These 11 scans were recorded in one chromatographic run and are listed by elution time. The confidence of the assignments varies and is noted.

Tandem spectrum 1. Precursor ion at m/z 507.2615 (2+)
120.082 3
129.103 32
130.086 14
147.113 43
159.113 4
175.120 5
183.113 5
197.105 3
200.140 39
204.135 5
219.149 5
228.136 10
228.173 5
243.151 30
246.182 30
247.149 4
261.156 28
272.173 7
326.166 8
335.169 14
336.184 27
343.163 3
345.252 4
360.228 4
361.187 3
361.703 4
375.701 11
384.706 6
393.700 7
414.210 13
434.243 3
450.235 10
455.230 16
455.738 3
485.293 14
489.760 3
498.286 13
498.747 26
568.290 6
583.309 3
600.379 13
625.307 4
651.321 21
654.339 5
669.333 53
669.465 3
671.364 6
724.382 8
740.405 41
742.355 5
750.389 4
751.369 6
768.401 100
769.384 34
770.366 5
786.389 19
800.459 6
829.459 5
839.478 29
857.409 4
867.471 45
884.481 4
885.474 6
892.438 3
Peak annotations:
200.140: a(2)
243.151: y(4)++
336.184: y(6)++
498.747: precursor-NH3++
786.389: y(7)
485.293: y(4)
450.235: y(8)++
228.136: b(2)
272.173: y(2)
393.700: y(7)++
671.364: y(6)
654.339: y(6)-NH3
742.355: b(7)
175.120: y(1)
583.309: y(5)-NH3
343.163: b(3)
Leading candidate: NIDADGRPR (0.99)
Modified residues: none | Molecular formula: C40H68N16O15 | Mass error: +3.4 ppm | Cleavages seen: 6 of 8 | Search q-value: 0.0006 | Source protein: PHP domain protein (MMP0095, Q6M123) | Taxon: Methanococcus maripaludis
Probable second peptide in the scan: GRAEPGTVVK, 2+, precursor 507.29. Ions: y(1) 147.113, y(2) 246.182, y(3) 345.252, b(4) 414.210, b(6) 568.290, b(7) 669.333, b(8) 768.401, y(8) 800.459, b(9) 867.471

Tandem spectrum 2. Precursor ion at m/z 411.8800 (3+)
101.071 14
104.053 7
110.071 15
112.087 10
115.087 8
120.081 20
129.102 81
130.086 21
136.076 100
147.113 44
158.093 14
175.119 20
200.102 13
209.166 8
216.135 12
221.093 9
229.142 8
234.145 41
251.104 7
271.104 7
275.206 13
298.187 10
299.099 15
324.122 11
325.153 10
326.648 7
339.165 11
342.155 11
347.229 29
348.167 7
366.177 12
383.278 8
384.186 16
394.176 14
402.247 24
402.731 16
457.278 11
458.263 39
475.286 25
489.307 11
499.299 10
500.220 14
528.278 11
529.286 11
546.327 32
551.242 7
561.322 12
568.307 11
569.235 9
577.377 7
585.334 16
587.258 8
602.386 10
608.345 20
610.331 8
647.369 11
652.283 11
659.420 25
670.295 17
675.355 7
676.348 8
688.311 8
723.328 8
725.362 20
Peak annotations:
129.102: y(1)-H2O
147.113: y(1)
234.145: y(2)
458.263: y(4)-NH3
546.327: y(5)
347.229: y(3)
475.286: y(4)
130.086: y(1)-NH3
120.081: immonium F
670.295: b(7)-H2O
110.071: immonium H
500.220: b(5)
101.071: immonium Q
216.135: y(2)-H2O
457.278: y(4)-H2O
342.155: b(3)
647.369: y(6)
229.142: y(4)-H2O++
688.311: b(7)
587.258: b(6)
Leading candidate: GFHGTSTAQISK (0.99)
Modified residues: none | Molecular formula: C53H84N16O18 | Mass error: +2.6 ppm | Cleavages seen: 8 of 11 | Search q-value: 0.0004

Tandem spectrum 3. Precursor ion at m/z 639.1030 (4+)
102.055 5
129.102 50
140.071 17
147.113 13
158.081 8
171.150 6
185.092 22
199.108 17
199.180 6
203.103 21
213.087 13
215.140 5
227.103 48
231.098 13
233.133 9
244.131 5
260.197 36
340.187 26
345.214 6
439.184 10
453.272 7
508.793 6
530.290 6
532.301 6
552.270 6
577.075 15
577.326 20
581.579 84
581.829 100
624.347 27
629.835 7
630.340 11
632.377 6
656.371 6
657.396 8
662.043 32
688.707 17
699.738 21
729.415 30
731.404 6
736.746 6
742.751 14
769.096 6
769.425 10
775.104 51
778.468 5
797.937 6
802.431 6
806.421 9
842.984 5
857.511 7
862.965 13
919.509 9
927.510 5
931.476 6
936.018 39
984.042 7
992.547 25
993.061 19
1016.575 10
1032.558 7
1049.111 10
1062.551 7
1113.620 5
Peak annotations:
581.829: y(20)++++ isotope
581.579: y(20)++++
775.104: y(20)+++
129.102: y(1)-H2O
936.018: y(16)++
260.197: y(2)
662.043: y(17)+++
729.415: y(6)
624.347: y(16)+++
340.187: int(PEI)
699.738: y(18)+++
203.103: a(2)
742.751: y(19)+++
213.087: b(2)-H2O
231.098: b(2)
147.113: y(1)
439.184: b(4)-H2O
1049.111: y(18)++
657.396: y(11)++
453.272: int(PEII)
857.511: y(7)
984.042: y(17)-NH3++
552.270: b(5)-H2O
1113.620: y(19)++
927.510: y(16)-NH3++
778.468: y(13)++
102.055: a(1)
842.984: y(14)++
Leading candidate: ETPEIIGEENKTNLKKPEKDLK (0.99)
Modified residues: none | Molecular formula: C111H189N29O39 | Mass error: +5.1 ppm | Cleavages seen: 12 of 21 | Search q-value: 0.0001 | Source protein: Signal recognition particle receptor FtsY (ftsY, Q6LZE6) | Taxon: Methanococcus maripaludis

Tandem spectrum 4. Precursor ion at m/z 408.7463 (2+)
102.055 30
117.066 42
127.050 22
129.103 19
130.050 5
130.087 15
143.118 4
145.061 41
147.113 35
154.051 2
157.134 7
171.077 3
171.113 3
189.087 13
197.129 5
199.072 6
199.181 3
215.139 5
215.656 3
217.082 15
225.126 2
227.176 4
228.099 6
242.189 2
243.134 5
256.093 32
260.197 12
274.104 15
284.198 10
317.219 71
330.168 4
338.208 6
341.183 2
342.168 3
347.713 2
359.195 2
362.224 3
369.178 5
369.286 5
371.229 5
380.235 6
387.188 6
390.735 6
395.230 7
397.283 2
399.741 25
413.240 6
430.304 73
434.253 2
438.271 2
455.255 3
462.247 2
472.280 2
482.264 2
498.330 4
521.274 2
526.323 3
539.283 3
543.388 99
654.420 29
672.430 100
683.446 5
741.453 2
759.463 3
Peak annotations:
672.430: y(6)
543.388: y(5)
430.304: y(4)
317.219: y(3)
117.066: a(2)
145.061: b(2)
147.113: y(1)
256.093: b(3)-H2O
102.055: immonium E
654.420: y(6)-H2O
399.741: precursor-H2O++
127.050: b(2)-H2O
129.103: y(1)-H2O
130.087: y(1)-NH3
217.082: int(SE)
274.104: b(3)
189.087: int(SE-CO)
260.197: y(2)
284.198: int(LLG)
380.235: y(7)++
387.188: b(4)
199.072: int(SE-H2O)
413.240: int(ELLG)
243.134: int(EL)
215.139: int(EL-CO)
371.229: y(7)-H2O++
369.178: b(4)-H2O
330.168: int(SEL)
143.118: int(LG-CO)
227.176: int(LL)
539.283: b(6)-H2O
199.181: int(LL-CO)
171.113: int(LG)
215.656: y(4)++
759.463: y(7)
359.195: a(4)
397.283: int(LLGL)
741.453: y(7)-H2O
225.126: int(EL-H2O)
242.189: y(2)-H2O
482.264: b(5)-H2O
Leading candidate: GSELLGLK (0.50) or GSELIGLK (0.50)

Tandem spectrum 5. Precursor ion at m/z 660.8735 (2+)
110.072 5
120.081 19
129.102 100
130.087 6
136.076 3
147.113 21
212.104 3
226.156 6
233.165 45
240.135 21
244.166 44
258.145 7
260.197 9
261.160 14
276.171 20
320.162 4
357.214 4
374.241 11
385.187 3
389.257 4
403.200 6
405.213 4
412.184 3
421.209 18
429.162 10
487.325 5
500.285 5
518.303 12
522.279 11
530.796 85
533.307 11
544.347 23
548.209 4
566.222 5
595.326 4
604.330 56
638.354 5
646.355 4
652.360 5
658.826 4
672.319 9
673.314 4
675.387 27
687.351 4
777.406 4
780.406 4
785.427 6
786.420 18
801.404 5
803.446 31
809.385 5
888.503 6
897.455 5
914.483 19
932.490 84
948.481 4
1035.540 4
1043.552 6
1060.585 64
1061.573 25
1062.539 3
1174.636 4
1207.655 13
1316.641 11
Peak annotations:
129.102: y(1)-H2O
530.796: y(9)++
932.490: y(8)
1060.585: y(9)
604.330: y(10)++
233.165: a(2)
803.446: y(7)
675.387: y(6)
544.347: y(5)
147.113: y(1)
240.135: int(KE-H2O)
276.171: int(FK)
914.483: y(8)-H2O
120.081: immonium F
786.420: y(7)-NH3
261.160: b(2)
1207.655: y(10)
518.303: b(4)
374.241: y(3)
260.197: y(2)
258.145: int(KE)
130.087: y(1)-NH3
487.325: y(4)
500.285: b(4)-H2O
652.360: precursor-NH3++
646.355: b(5)
405.213: int(FKE)
777.406: b(6)
1174.636: b(10)
357.214: y(3)-NH3
595.326: y(10)-H2O++
389.257: b(3)
Leading candidate: IFKEQMGLNLK (0.99)
Modified residues: none | Molecular formula: C60H101N15O16S | Mass error: +4.0 ppm | Cleavages seen: 10 of 10 | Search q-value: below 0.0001 | Source protein: GMP synthase [glutamine-hydrolyzing] subunit B (guaAB, Q6LYU3) | Taxon: Methanococcus maripaludis

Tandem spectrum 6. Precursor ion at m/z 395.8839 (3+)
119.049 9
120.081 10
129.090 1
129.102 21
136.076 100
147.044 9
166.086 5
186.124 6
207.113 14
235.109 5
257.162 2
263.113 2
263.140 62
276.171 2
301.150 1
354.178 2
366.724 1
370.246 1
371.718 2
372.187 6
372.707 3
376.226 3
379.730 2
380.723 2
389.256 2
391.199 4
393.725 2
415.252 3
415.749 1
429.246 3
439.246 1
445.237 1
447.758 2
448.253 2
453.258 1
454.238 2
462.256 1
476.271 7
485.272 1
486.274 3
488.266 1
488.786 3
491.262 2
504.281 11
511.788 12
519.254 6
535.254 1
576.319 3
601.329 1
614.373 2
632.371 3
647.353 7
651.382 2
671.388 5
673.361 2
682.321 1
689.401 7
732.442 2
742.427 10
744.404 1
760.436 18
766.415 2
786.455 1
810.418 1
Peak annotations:
136.076: immonium Y
263.140: y(2)
207.113: a(2)
511.788: y(9)++
504.281: int(DFKI)
120.081: immonium F
476.271: y(8)++
186.124: int(GK)
372.187: int(AGKD)
166.086: y(1)
235.109: b(2)
391.199: int(KDF)
376.226: y(3)
447.758: y(7)++
389.256: int(FKI)
766.415: y(6)
276.171: int(FK)
651.382: y(5)
257.162: int(AGK)
301.150: int(GKD)
810.418: b(7)
682.321: b(6)
439.246: y(7)-NH3++
462.256: b(8)++
535.254: b(5)
Leading candidate: YAGKDFKIPF (0.99)
Modified residues: none | Molecular formula: C59H84N12O14 | Mass error: +5.8 ppm | Cleavages seen: 9 of 9 | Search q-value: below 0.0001 | Source protein: Enolase (eno, Q6M075) | Taxon: Methanococcus maripaludis

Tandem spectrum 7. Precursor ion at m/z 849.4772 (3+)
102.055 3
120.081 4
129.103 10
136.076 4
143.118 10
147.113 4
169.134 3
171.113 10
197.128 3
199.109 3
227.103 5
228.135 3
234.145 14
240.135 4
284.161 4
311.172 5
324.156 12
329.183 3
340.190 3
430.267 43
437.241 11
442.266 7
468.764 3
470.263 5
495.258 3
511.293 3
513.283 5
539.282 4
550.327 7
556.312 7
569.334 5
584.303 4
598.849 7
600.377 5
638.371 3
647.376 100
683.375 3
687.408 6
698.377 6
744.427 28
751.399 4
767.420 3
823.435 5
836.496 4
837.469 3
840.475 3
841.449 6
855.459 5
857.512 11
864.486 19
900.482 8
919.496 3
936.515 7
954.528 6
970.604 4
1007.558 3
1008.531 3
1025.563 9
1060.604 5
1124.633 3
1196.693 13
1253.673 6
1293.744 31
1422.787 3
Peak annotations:
647.376: y(13)++
430.267: y(4)
1293.744: y(13)
744.427: y(8)
234.145: y(2)
1196.693: y(12)
324.156: int(EPP)
437.241: int(PPEL)
857.512: y(9)
171.113: b(2)
129.103: y(1)-H2O
143.118: a(2)
1025.563: b(11)
936.515: b(10)-H2O
556.312: b(6)
550.327: y(11)++
598.849: y(12)++
442.266: b(5)
687.408: y(7)
841.449: b(9)
954.528: b(10)
1253.673: b(13)
311.172: b(4)-H2O
227.103: int(EP)
600.377: y(6)
823.435: b(9)-H2O
470.263: int(PTSIA)
569.334: int(PTSIAV)
970.604: y(10)
539.282: b(6)-NH3
284.161: int(PVS)
147.113: y(1)
240.135: b(3)-H2O
102.055: immonium E
1007.558: b(11)-H2O
1008.531: b(11)-NH3
340.190: int(PEL)
638.371: y(13)-H2O++
1124.633: b(12)
197.128: int(PV)
1422.787: y(14)
329.183: b(4)
169.134: int(PV-CO)
228.135: int(LN)
199.109: int(PT)
Leading candidate: AVSALNPTSIAVEPPELIGSGIPVSK (0.99)
Modified residues: none | Molecular formula: C114H192N28O37 | Mass error: +3.7 ppm | Cleavages seen: 19 of 25 | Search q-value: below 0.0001 | Source protein: Triosephosphate isomerase (tpiA, Q6LZE2) | Taxon: Methanococcus maripaludis

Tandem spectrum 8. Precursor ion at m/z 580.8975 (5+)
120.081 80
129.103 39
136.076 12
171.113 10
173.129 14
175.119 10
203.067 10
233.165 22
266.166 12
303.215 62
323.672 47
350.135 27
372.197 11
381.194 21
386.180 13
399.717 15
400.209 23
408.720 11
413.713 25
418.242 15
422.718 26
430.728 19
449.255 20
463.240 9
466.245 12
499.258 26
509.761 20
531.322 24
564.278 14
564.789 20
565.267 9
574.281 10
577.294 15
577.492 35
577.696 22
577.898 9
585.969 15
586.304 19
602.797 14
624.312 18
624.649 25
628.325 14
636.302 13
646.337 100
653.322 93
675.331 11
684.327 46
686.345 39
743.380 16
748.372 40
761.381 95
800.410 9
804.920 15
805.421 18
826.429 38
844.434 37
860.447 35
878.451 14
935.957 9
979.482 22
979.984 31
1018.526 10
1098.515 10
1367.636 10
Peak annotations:
646.337: b(5)
761.381: y(6)
653.322: y(17)+++
120.081: immonium F
303.215: y(2)
323.672: b(5)++
684.327: y(12)++
748.372: y(13)++
686.345: y(18)+++
826.429: b(7)-H2O
844.434: b(7)
860.447: y(7)
577.492: precursor-NH3^5
979.984: y(17)++ isotope
350.135: int(SDF)
499.258: y(13)+++
422.718: b(7)++
624.649: y(16)+++ isotope
413.713: b(7)-H2O++
531.322: y(4)
979.482: y(17)++
233.165: a(2)
577.696: precursor-NH3^5 isotope
381.194: y(6)++
509.761: y(9)++
586.304: y(15)+++ isotope
430.728: y(7)++
805.421: y(14)++ isotope
624.312: y(16)+++
743.380: b(6)
577.294: precursor-H2O^5
418.242: y(3)
804.920: y(14)++
585.969: y(15)+++
878.451: y(15)++
628.325: b(16)+++
564.278: b(10)-H2O++
602.797: y(11)++
386.180: int(RND)
466.245: y(8)++
266.166: y(4)++
136.076: immonium Y
372.197: b(6)++
675.331: y(12)-H2O++
574.281: y(10)++
171.113: int(AV)
175.119: y(1)
1018.526: y(9)
203.067: int(SD)
1367.636: y(12)
935.957: y(16)++
577.898: precursor-NH3^5 2nd isotope
Leading candidate: FLRNDPTVSDFIKYGESAVDDIDKR (0.99)
Modified residues: none | Molecular formula: C128H198N34O43 | Mass error: +5.5 ppm | Cleavages seen: 19 of 24 | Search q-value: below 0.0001 | Source protein: Methyl-coenzyme M reductase I, protein D (mcrD, Q6LWZ8) | Taxon: Methanococcus maripaludis

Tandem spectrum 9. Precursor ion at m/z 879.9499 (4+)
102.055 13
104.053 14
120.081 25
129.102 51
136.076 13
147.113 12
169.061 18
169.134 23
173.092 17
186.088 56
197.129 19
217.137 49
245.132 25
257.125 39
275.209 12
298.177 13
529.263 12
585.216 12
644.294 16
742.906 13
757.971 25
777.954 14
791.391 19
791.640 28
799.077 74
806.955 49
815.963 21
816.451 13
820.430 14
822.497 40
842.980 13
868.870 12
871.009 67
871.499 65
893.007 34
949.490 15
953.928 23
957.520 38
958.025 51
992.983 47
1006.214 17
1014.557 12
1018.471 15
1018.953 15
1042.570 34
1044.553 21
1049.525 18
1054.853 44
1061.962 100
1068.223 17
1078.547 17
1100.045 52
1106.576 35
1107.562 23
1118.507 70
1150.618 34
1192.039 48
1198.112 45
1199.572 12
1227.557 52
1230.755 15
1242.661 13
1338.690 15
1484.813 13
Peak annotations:
129.102: y(1)-H2O
958.025: y(16)++ isotope
957.520: y(16)++
1042.570: y(18)++
893.007: y(15)++
1150.618: y(20)++
120.081: immonium F
173.092: a(2)
644.294: b(12)-NH3++
777.954: y(13)++
104.053: immonium M
102.055: a(1)
147.113: y(1)
585.216: b(6)-H2O
1199.572: b(11)-H2O
Leading candidate: EADADTIEKMLSEGIETEFGILNKEHIKEVK (0.60) or another sequence or form (0.40)

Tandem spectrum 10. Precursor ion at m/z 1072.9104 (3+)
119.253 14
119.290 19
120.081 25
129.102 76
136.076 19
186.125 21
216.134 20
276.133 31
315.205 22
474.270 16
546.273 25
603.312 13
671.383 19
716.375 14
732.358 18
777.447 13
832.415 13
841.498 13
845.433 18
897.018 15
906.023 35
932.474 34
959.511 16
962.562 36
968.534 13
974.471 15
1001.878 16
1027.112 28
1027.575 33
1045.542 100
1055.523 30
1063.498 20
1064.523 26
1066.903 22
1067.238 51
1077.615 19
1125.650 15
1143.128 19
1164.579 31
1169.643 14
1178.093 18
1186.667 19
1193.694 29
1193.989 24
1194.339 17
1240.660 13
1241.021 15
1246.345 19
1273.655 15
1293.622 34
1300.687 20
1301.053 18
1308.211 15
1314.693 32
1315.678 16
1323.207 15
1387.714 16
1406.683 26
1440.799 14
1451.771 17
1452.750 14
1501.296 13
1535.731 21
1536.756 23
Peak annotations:
129.102: y(1)-H2O
1067.238: precursor-NH3+++
962.562: b(17)++
906.023: b(16)++
1293.622: y(11)
932.474: y(8)
1314.693: y(23)-NH3++
1164.579: y(10)
1406.683: y(12)
315.205: b(3)
1066.903: precursor-H2O+++
1535.731: y(13)
216.134: b(2)
1063.498: y(9)
1077.615: b(19)++
671.383: b(12)++
1143.128: b(20)++
732.358: y(6)
845.433: y(7)
1451.771: y(25)++
1387.714: y(24)++
474.270: y(4)
1125.650: b(10)
1323.207: y(23)++
897.018: b(16)-H2O++
1273.655: y(22)++
1440.799: b(13)
1501.296: y(26)++
841.498: b(15)++
777.447: b(14)++
603.312: y(5)
832.415: y(14)++
Leading candidate: SKVKEVNQVISEVLKEIETMSLEEQQAK (0.99)
Modified residues: none | Molecular formula: C138H238N36O49S | Mass error: +4.2 ppm | Cleavages seen: 19 of 27 | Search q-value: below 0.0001 | Source protein: Glutamate--tRNA ligase (gltX, Q6LYI0) | Taxon: Methanococcus maripaludis

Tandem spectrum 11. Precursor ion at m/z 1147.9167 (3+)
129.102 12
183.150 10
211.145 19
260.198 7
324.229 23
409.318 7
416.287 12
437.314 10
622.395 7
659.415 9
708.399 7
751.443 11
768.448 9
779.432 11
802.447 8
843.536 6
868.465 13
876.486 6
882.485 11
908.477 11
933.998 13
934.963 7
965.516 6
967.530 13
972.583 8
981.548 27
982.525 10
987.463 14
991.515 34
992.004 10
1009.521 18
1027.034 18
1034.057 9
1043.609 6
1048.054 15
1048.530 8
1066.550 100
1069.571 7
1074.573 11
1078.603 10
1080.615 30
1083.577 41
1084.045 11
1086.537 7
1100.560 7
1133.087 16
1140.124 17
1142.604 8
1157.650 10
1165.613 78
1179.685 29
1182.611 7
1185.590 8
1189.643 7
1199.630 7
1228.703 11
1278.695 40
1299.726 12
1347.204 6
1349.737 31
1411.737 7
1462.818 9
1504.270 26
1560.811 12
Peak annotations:
1299.726: y(13)
129.102: y(1)-H2O
1228.703: y(12)
1157.650: y(11)
1078.603: b(9)
659.415: y(6)
802.447: b(7)
972.583: y(9)
965.516: b(8)
1043.609: y(10)
843.536: y(8)
Leading candidate: DKALFQVYIGTESMSDDELAANAEAILNVVSK (0.90)
Modified residues: none | Molecular formula: C150H241N37O53S | Mass error: +7.6 ppm | Cleavages seen: 10 of 31 | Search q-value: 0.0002 | Source protein: Large ribosomal subunit protein uL1 (rpl1, Q6M0L0) | Taxon: Methanococcus maripaludis
Probable second peptide in the scan: IPLLGQEMVVVKLDTDDDLAIVGTEAYEGVIK, 3+, precursor 1148.61. Ions: b(2) 211.145, y(2) 260.198, b(3) 324.229, y(4) 416.287, b(4) 437.314, b(6) 622.395, y(6) 708.399, b(7) 751.443, y(7) 779.432, b(8) 882.485, y(8) 908.477, b(9) 981.548, y(9) 1009.521, y(10) 1066.550, b(10) 1080.615, y(11) 1165.613, b(11) 1179.685, y(12) 1278.695, y(13) 1349.737, y(14) 1462.818

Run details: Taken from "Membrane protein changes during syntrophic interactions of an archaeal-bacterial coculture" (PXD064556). Species in the dataset: Nitratidesulfovibrio vulgaris str. Hildenborough and Methanococcus maripaludis S2. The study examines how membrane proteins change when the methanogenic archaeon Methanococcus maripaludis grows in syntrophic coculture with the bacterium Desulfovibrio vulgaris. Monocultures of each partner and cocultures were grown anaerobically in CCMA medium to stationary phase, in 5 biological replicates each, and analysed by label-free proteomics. Recorded for this sample: treatment: monoculture; material: whole cells; medium: CCMA medium, anaerobic, 37 °C; time: stationary phase. For digestion, trypsin was used. Recorded with HCD fragmentation (instrument: Orbitrap Exploris 480).